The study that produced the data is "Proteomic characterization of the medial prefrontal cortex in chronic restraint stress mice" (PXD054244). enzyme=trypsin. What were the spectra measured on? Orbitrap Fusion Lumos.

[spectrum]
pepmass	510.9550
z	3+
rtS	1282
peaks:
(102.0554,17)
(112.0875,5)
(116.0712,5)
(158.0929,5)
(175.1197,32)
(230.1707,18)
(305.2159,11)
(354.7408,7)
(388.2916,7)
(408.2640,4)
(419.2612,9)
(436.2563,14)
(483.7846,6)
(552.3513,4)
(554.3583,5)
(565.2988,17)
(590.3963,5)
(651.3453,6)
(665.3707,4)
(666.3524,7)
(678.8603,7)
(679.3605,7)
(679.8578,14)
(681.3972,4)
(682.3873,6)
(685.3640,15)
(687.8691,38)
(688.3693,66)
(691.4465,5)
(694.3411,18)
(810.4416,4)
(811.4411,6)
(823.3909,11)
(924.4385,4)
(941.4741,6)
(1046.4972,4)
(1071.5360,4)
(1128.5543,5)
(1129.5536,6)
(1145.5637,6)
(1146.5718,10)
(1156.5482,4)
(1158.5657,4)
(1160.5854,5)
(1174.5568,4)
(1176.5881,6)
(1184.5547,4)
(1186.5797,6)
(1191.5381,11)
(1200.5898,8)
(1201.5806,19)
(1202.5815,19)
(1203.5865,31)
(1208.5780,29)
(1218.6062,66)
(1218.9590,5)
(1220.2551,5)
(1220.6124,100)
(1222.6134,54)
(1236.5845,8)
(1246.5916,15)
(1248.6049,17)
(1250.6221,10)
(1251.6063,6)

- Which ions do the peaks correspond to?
  102.0554 imm E
112.0875 imm R-NH3
158.0929 y1-NH3
175.1197 y1
305.2159 cleaved tag
354.7408 y3(2+)
408.2640 a1
419.2612 y4(2+)
436.2563 b1
483.7846 y5(2+)
565.2988 b2
590.3963 y2-NH3
666.3524 a3
678.8603 b6(2+)
679.3605 b6(2+)+i
691.4465 y3-NH3
694.3411 b3
823.3909 b4
924.4385 b5

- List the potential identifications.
  1. (tmtpro)-MEEETK(tmtpro)R, confident, 99%